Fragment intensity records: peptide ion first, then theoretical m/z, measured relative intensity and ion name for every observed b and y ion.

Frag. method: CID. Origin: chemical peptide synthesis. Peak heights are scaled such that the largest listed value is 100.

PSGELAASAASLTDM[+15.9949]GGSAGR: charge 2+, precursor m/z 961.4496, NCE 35
<peaks>
  303.178[2] "y(3)"
  371.156[20] "b(4)"
  390.210[5] "y(4)"
  447.231[3] "y(5)"
  484.240[20] "b(5)"
  490.727[1] "y(10)^2"
  504.252[10] "y(6)"
  555.277[29] "b(6)"
  569.761[1] "y(12)^2"
  605.280[2] "y(13)^2"
  626.314[34] "b(7)"
  648.796[2] "y(14)^2"
  651.288[42] "y(7)"
  684.315[7] "y(15)^2"
  713.346[21] "b(8)"
  719.833[7] "y(16)^2"
  766.315[44] "y(8)"
  776.375[7] "y(17)^2"
  784.384[34] "b(9)"
  840.896[2] "y(18)^2"
  855.421[33] "b(10)"
  867.362[61] "y(9)"
  869.407[22] "y(19)^2"
  912.923[4] "y(20)^2"
  942.453[13] "b(11)"
  980.447[28] "y(10)"
  1055.537[13] "b(12)"
  1067.479[78] "y(11)"
  1138.516[100] "y(12)"
  1156.584[10] "b(13)"
  1209.553[63] "y(13)"
  1271.611[31] "b(14)"
  1296.585[70] "y(14)"
  1367.622[54] "y(15)"
  1418.647[4] "b(15)"
  1438.659[37] "y(16)"
  1475.668[2] "b(16)"
  1532.690[3] "b(17)"
  1551.743[9] "y(17)"
  1619.722[3] "b(18)"
  1680.786[3] "y(18)"
  1690.759[4] "b(19)"
  1747.780[2] "b(20)"
</peaks>

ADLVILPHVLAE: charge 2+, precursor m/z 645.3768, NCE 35
<peaks>
  219.098[6] "y(2)"
  300.155[20] "b(3)"
  399.224[39] "b(4)"
  431.250[1] "y(4)"
  479.790[1] "b(9)^2"
  495.803[2] "y(9)^2"
  512.308[52] "b(5)"
  536.332[4] "b(10)^2"
  552.345[11] "y(10)^2"
  568.309[3] "y(5)"
  571.850[26] "b(11)^2"
  609.858[2] "y(11)^2"
  625.392[54] "b(6)"
  665.362[74] "y(6)"
  722.445[2] "b(7)"
  778.446[92] "y(7)"
  859.504[2] "b(8)"
  891.530[100] "y(8)"
  958.572[3] "b(9)"
  990.598[13] "y(9)"
  1071.656[24] "b(10)"
  1103.682[1] "y(10)"
  1142.693[14] "b(11)"
</peaks>

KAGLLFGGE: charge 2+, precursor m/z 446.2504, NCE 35
<peaks>
  148.060[22] "y(1)"
  185.626[1] "b(4)^2"
  200.139[4] "b(2)"
  205.082[16] "y(2)"
  242.168[2] "b(5)^2"
  257.161[3] "b(3)"
  262.103[37] "y(3)"
  315.702[2] "b(6)^2"
  344.213[3] "b(7)^2"
  370.245[54] "b(4)"
  372.724[9] "b(8)^2"
  409.172[100] "y(4)"
  483.329[92] "b(5)"
  522.256[52] "y(5)"
  630.397[82] "b(6)"
  635.340[4] "y(6)"
  687.419[27] "b(7)"
  692.361[10] "y(7)"
  744.440[34] "b(8)"
  763.398[1] "y(8)"
</peaks>

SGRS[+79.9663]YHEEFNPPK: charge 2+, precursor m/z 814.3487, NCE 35
<peaks>
  244.166[4] "y(2)"
  301.162[2] "b(3)"
  341.218[57] "y(3)"
  455.261[7] "y(4)"
  468.160[2] "b(4)"
  587.222[1] "b(9)^2"
  602.330[15] "y(5)"
  631.224[3] "b(5)"
  644.243[20] "b(10)^2"
  692.770[12] "b(11)^2"
  731.372[100] "y(6)"
  741.296[3] "b(12)^2"
  742.322[4] "y(11)^2"
  768.282[8] "b(6)"
  770.833[5] "y(12)^2"
  860.415[7] "y(7)"
  897.325[9] "b(7)"
  997.474[9] "y(8)"
  1026.368[8] "b(8)"
  1160.537[7] "y(9)"
  1173.436[8] "b(9)"
  1287.479[52] "b(10)"
  1384.532[1] "b(11)"
</peaks>

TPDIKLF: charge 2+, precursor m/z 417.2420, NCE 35
<peaks>
  166.086[8] "y(1)"
  199.108[11] "b(2)"
  279.170[4] "y(2)"
  314.135[4] "b(3)"
  318.192[1] "y(5)^2"
  334.703[2] "b(6)^2"
  366.718[100] "y(6)^2"
  407.265[8] "y(3)"
  427.219[3] "b(4)"
  520.349[6] "y(4)"
  555.314[3] "b(5)"
  635.376[29] "y(5)"
  668.398[12] "b(6)"
  732.429[6] "y(6)"
</peaks>

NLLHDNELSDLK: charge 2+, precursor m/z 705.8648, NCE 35
<peaks>
  228.134[6] "b(2)"
  260.197[24] "y(2)"
  341.218[18] "b(3)"
  375.224[4] "y(3)"
  462.256[12] "y(4)"
  475.241[1] "b(8)^2"
  478.277[14] "b(4)"
  535.759[67] "y(9)^2"
  575.340[15] "y(5)"
  576.270[9] "b(10)^2"
  592.301[94] "y(10)^2"
  593.304[15] "b(5)"
  648.843[16] "y(11)^2"
  818.425[20] "y(7)"
  836.390[13] "b(7)"
  933.452[55] "y(8)"
  949.474[10] "b(8)"
  1036.506[4] "b(9)"
  1070.511[100] "y(9)"
  1151.533[54] "b(10)"
  1183.595[24] "y(10)"
  1264.617[14] "b(11)"
</peaks>

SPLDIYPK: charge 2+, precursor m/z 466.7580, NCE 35
<peaks>
  147.113[1] "y(1)"
  185.092[15] "b(2)"
  244.166[19] "y(2)"
  298.176[10] "b(3)"
  374.716[16] "y(6)^2"
  407.229[19] "y(3)"
  413.203[18] "b(4)"
  423.242[100] "y(7)^2"
  520.313[23] "y(4)"
  526.287[10] "b(5)"
  635.340[53] "y(5)"
  689.350[10] "b(6)"
  748.424[49] "y(6)"
  786.403[2] "b(7)"
  845.477[2] "y(7)"
</peaks>

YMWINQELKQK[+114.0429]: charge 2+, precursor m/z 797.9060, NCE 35
<peaks>
  261.156[19] "y(1)"
  295.111[10] "b(2)"
  389.214[19] "y(2)"
  481.190[42] "b(3)"
  501.272[5] "y(7)^2"
  517.309[66] "y(3)"
  557.814[2] "y(8)^2"
  594.274[23] "b(4)"
  630.393[39] "y(4)"
  650.854[81] "y(9)^2"
  708.317[10] "b(5)"
  716.374[5] "y(10)^2"
  759.436[31] "y(5)"
  836.376[9] "b(6)"
  887.495[18] "y(6)"
  965.419[16] "b(7)"
  1001.537[100] "y(7)"
  1078.503[26] "b(8)"
  1114.621[39] "y(8)"
  1206.598[15] "b(9)"
  1300.701[17] "y(9)"
  1334.656[30] "b(10)"
</peaks>

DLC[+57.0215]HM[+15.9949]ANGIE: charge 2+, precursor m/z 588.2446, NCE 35
<peaks>
  229.118[2] "b(2)"
  261.145[6] "y(2)"
  318.166[4] "y(3)"
  389.149[2] "b(3)"
  432.209[6] "y(4)"
  458.176[13] "b(8)^2"
  474.189[12] "y(8)^2"
  503.246[1] "y(5)"
  514.718[100] "b(9)^2"
  526.208[2] "b(4)"
  530.731[9] "y(9)^2"
  673.243[3] "b(5)"
  744.280[18] "b(6)"
  787.340[3] "y(7)"
  858.323[23] "b(7)"
  915.345[24] "b(8)"
  947.371[4] "y(8)"
  1028.429[46] "b(9)"
</peaks>